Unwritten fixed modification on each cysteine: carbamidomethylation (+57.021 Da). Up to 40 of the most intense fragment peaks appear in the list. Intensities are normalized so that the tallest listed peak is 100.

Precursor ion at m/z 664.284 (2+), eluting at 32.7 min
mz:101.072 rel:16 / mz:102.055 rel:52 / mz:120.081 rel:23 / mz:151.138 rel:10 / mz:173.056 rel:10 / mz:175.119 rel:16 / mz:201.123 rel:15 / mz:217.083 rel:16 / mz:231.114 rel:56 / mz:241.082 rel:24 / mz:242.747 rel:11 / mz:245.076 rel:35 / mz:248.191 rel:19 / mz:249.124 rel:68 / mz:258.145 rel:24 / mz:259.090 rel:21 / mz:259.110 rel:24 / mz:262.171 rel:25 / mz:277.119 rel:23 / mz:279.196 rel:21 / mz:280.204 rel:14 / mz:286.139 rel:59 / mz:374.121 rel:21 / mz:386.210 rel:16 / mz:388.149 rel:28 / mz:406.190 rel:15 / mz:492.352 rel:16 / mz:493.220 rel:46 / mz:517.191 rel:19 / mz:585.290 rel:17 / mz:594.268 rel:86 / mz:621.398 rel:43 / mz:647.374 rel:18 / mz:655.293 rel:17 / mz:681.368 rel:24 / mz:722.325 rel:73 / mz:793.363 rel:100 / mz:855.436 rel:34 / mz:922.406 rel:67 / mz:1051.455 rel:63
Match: EFEEAQTSACR, high
PTMs: only the fixed ones
Elemental formula: C53H82N16O22S
Theoretical neutral mass: 1326.5510 Da
From protein: Ribosome-binding protein 1 (RRBP1, Q9P2E9)
Protein positions: 1314-1324
Species: Homo sapiens
Neutral mass: 1326.553 Da
Stretches of unproven order: E1-F2, A9-C10
Ion assignments: Q immonium at 101.07, a1+ at 102.06, F immonium at 120.08, y1+ at 175.12, a2+ at 249.12, b2-H2O+ at 259.11, b2+ at 277.12, b3-H2O+ at 388.15, y3+ at 406.19, y4+ at 493.22, b4-H2O+ at 517.19, y5+ at 594.27, y6+ at 722.33, y7+ at 793.36, y8+ at 922.41, y9+ at 1051.46

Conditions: Sample: Homo sapiens. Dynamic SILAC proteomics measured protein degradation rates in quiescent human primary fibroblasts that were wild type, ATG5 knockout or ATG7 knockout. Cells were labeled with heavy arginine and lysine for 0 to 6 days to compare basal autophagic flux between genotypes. Fragmented by HCD.